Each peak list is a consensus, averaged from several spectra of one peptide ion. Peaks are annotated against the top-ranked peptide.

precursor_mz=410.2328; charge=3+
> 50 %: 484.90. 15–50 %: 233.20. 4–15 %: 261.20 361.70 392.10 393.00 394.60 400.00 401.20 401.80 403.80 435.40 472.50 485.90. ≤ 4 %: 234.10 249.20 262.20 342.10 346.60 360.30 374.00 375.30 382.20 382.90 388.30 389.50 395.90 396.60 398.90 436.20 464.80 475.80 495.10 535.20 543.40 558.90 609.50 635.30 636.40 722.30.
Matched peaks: 609.50 = y6, 722.30 = y7, 435.40 = y8²⁺, 360.30 = b3, 233.20 = a2, 261.20 = y3 or b2, 484.90 = y9²⁺ or b8²⁺
Peptide call: FIVFINPHGGK
How sure: secure, 99%
Modified residues: none
Formula: C60H89N15O13
Protein: Sphingoid long chain base kinase 4 (lcb4, O14159)
Protein positions: 108-118
Organism: Schizosaccharomyces pombe
Stretches of unproven order: F1-V3, N6-K11

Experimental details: The biological material was derived from Schizosaccharomyces pombe. The method of fragmentation was CID. Fragment tolerance: 0.5 m/z.